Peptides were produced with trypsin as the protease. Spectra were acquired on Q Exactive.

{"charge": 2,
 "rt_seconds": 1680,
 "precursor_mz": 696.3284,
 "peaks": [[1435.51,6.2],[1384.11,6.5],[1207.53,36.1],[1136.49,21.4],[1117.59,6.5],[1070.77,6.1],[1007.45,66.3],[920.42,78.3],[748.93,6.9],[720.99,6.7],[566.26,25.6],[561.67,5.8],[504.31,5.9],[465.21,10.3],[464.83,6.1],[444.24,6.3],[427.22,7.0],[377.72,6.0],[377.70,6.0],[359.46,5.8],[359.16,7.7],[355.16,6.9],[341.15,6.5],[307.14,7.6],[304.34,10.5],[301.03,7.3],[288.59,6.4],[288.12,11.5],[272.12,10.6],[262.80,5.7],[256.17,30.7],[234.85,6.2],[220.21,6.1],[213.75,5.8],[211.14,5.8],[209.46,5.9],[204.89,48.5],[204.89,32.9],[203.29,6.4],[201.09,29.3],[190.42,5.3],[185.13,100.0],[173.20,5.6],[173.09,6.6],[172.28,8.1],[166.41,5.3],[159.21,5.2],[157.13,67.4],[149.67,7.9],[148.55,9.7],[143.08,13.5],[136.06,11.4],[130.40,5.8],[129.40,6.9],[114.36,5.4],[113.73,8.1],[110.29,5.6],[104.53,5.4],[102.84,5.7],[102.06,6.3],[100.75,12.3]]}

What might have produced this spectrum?
#1 IAAESPEQTGTC(+57.02)K, 99%

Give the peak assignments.
* 307.14 = y2
* 465.21 = y4
* 566.26 = y5
* 920.42 = y8
* 1007.45 = y9
* 1136.49 = y10
* 1207.53 = y11
* 185.13 = b2
* 256.17 = b3
* 157.13 = a2
* 143.08 = int AA
* 173.09 = int AE-CO
* 201.09 = int AE
* 272.12 = int AAE
* 288.12 = int AES
* 341.15 = int EQT-H2O
* 355.16 = int PEQ
* 359.16 = int EQT
* 102.06 = immonium E

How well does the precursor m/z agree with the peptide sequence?
The mass error is +1.7 ppm, as the calculated m/z is 696.3272.